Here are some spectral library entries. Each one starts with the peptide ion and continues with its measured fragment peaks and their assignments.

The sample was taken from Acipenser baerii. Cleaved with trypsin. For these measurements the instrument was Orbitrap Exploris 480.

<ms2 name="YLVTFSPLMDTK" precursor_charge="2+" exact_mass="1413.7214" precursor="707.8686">
<mz_array>101.070 102.051 104.053 110.071 115.087 120.081 127.087 131.070 136.076 143.082 149.081 157.137 159.092 173.128 175.102 183.142 185.150 201.123 203.096 205.107 211.143 213.084 216.098 221.135 229.118 231.098 237.156 249.160 256.130 257.197 258.143 259.164 261.160 271.141 277.154 281.198 293.203 294.148 298.176 302.134 310.214 312.155 316.170 330.174 342.181 398.219 457.209 494.231 502.253 520.291 544.280 558.265 704.368 791.394 816.419 863.416 912.493 938.469 976.496 1026.583 1039.513 1096.623 1138.585</mz_array>
<intensity_array>1604 469 895 699 385 2090 754 874 4448 342 607 345 536 491 1379 1720 1042 10000 2690 289 1242 468 449 411 1865 1364 453 5200 325 1969 568 492 345 557 4363 703 3604 468 414 671 454 811 903 536 629 690 914 636 571 547 864 703 2981 2335 1455 1548 1345 2032 1868 2766 3281 1411 2529</intensity_array>
<assignment>"" "" "imm M" "" "" "imm F" "" "" "imm Y" "" "" "" "" "" "" "" "" "" "" "" "" "" "" "" "" "" "" "a2" "" "" "" "" "" "" "b2" "" "" "" "int. SPL" "" "" "" "" "" "" "" "int. PLMD" "y4" "" "" "" "int. PLMDT" "y6" "y7" "" "" "" "y8" "" "" "y9" "" "y10"</assignment>
</ms2>
Certainty: secure

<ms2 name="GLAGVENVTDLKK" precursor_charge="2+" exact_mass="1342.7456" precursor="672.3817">
<mz_array>101.069 104.053 110.071 113.071 127.086 129.102 136.075 143.118 147.113 169.113 171.112 173.129 175.119 197.145 201.124 230.114 242.159 246.182 255.146 260.196 275.208 296.187 299.171 314.207 370.245 371.167 388.294 409.237 446.297 604.335 655.416 707.421 817.480 933.430 946.522 1102.609 1173.644 1173.652 1224.563 1250.573 1268.593 1281.580 1298.610 1312.617 1324.632 1342.677 1558.860</mz_array>
<intensity_array>281 305 742 126 148 1015 136 888 409 161 744 129 756 154 236 278 311 268 212 152 119 325 291 271 274 162 154 888 385 498 604 314 638 623 1147 812 521 287 685 266 640 402 1672 373 479 10000 366</intensity_array>
<assignment>"" "" "" "" "" "y1-H2O" "" "a2" "y1" "" "b2" "" "" "" "" "" "" "" "" "" "y2" "" "b4" "" "" "" "y3" "y7++" "" "" "" "" "y7" "" "y8" "y10" "y11" "" "" "" "" "" "" "" "" "" ""</assignment>
</ms2>
Certainty: secure

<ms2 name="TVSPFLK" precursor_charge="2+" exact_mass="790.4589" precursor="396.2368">
<mz_array>101.071 120.081 123.117 129.104 147.112 155.117 157.096 159.113 173.128 185.092 187.108 197.128 201.123 215.138 217.134 223.057 233.164 245.127 255.206 260.194 285.169 314.150 332.162 407.265 417.250 445.245 504.318 537.225 539.224 573.339 591.350 688.228 690.416</mz_array>
<intensity_array>926 990 112 1118 778 167 323 104 10000 482 119 262 1746 108 263 142 157 461 440 1234 192 528 2084 666 393 737 1335 215 306 890 5952 219 599</intensity_array>
<assignment>"" "imm F" "" "" "y1" "" "int. SP-CO" "int. VS-CO" "a2" "int. SP" "int. VS" "" "b2" "" "int. PF-CO" "" "" "int. PF" "" "y2" "" "int. SPF-H2O" "int. SPF" "y3" "" "int. SPFL" "y4" "" "" "y5-H2O" "y5" "" "y6"</assignment>
</ms2>
Certainty: secure

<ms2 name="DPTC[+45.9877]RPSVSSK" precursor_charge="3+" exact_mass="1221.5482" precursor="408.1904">
<mz_array>112.087 115.087 120.081 125.071 129.101 130.085 136.076 141.102 147.113 169.097 171.113 175.112 183.112 185.092 189.087 191.613 195.077 199.142 211.107 213.088 216.134 219.136 223.057 234.145 252.608 268.130 271.591 285.167 321.177 335.194 351.179 360.200 363.690 364.190 376.502 380.720 396.512 398.727 420.245 434.183 463.275 469.270 475.235 483.728 499.224 501.726 517.269 524.299 542.184 588.314 591.230 604.330 662.311 690.306 726.320 749.347 759.334 777.339 787.343 813.403 836.383 909.430 992.461 1010.477 1020.460 1107.530 1169.509</mz_array>
<intensity_array>439 440 5142 957 7935 3860 442 227 4087 323 753 1313 1090 4939 257 354 686 1339 281 953 1112 1389 399 2920 223 494 552 3640 3276 275 323 546 431 681 379 524 877 919 438 319 410 542 424 643 1125 483 436 412 1069 1908 883 1975 1696 1333 1626 1096 1565 2340 709 1908 1445 3423 1575 10000 2444 2791 862</intensity_array>
<assignment>"imm R-NH3" "" "" "" "y1-H2O" "y1-NH3" "" "" "y1" "" "" "" "" "a2" "" "" "b2-H2O" "" "" "b2" "y2-H2O" "" "" "y2" "" "" "" "" "y3" "" "" "" "" "" "" "y7++" "" "" "y4" "" "" "" "" "" "" "" "" "" "" "" "" "y6" "" "" "" "" "" "" "" "" "" "y8" "y9-H2O" "y9" "" "y10" ""</assignment>
</ms2>
Certainty: secure

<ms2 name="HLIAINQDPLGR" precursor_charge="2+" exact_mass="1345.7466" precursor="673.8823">
<mz_array>101.082 110.071 122.009 129.100 130.086 138.064 145.099 147.112 169.124 171.102 175.119 178.134 186.109 193.097 197.125 199.148 204.136 209.140 212.105 214.131 221.092 223.153 228.163 237.134 241.129 246.181 251.150 253.168 256.135 258.157 264.050 268.166 271.144 278.155 283.178 285.215 292.132 297.125 301.187 317.217 339.205 346.225 364.233 396.158 416.274 425.248 425.731 435.271 442.276 460.181 525.312 548.357 596.351 667.385 667.389 710.413 731.412 736.413 736.418 750.362 772.349 799.406 816.385 816.389 821.403 833.403 860.450 886.420 890.433 902.429 902.435 905.484 912.492 930.428 973.526 977.471 983.526 984.475 1001.500 1001.504 1012.480 1029.496 1055.513 1056.533 1072.539 1079.588 1083.516 1088.559 1096.610 1100.534 1171.607 1199.599 1209.695 1301.686 1328.710 1345.713 1782.924</mz_array>
<intensity_array>229 1838 456 1759 1290 227 101 2764 288 230 169 143 224 316 308 183 103 297 121 134 165 1948 309 215 1339 1702 2106 115 191 901 496 199 613 111 104 300 122 458 1516 1028 120 845 538 193 232 179 218 455 2155 204 282 156 851 685 1783 144 190 163 253 201 234 726 1569 701 161 103 314 106 278 389 173 235 643 8728 210 179 1869 392 1912 452 131 3365 159 199 2006 122 155 1439 3506 5222 2147 1694 949 246 320 10000 1129</intensity_array>
<assignment>"" "imm H" "" "" "" "" "" "" "" "" "y1" "" "" "" "" "" "" "" "" "y2-H2O" "" "a2" "" "" "" "" "b2" "" "" "" "" "int. PLG" "" "" "" "" "" "" "" "" "" "b3-H2O" "b3" "" "" "y4-NH3" "" "b4" "y4" "" "" "b5" "y11-H2O++" "" "" "" "" "" "" "" "" "y7" "" "" "" "" "" "" "" "" "" "b8" "y8" "" "" "" "y9" "" "" "" "" "" "" "" "" "y10-NH3" "" "" "y10" "" "" "" "y11" "" "" "" ""</assignment>
</ms2>
Certainty: secure